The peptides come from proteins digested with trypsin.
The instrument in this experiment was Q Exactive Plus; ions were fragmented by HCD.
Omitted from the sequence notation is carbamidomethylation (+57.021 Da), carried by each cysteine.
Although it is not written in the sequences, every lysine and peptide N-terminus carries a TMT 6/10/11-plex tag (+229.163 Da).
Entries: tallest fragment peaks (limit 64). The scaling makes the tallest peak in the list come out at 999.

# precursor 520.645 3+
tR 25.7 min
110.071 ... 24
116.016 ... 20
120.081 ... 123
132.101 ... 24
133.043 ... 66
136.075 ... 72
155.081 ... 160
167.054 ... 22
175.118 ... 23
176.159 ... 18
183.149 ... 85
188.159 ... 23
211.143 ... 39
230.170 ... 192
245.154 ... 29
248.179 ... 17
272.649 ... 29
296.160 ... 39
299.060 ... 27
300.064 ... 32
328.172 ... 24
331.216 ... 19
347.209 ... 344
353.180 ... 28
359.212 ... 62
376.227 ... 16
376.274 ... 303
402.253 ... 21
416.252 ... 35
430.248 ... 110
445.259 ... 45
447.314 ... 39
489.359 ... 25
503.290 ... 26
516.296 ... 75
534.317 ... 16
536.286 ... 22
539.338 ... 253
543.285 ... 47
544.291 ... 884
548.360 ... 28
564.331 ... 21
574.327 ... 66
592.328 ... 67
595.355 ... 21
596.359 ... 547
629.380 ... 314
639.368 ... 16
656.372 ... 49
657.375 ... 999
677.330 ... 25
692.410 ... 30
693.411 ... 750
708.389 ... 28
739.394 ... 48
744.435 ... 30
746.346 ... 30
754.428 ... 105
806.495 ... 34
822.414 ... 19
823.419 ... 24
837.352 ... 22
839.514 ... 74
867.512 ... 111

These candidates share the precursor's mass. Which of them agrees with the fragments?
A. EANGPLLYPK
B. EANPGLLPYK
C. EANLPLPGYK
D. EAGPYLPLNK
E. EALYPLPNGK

Option C, EANLPLPGYK.

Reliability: very high, 99%
Ion assignments: {"y1": 376.274, "y2": 539.338, "y3": 596.359, "y4": 693.411, "y4^2": 347.209, "y5": 806.495, "b1": 359.212, "b2": 430.248, "b3": 544.291, "b4": 657.375, "b5": 754.428, "b6": 867.512, "b4-H2O": 639.368, "a1": 331.216, "a2": 402.253, "a3": 516.296, "a4": 629.380, "a6": 839.514, "internal-PG": 155.081, "internal-LP-CO": 183.149, "internal-LP": 211.143, "immonium Y": 136.075, "cleaved tag": 230.170}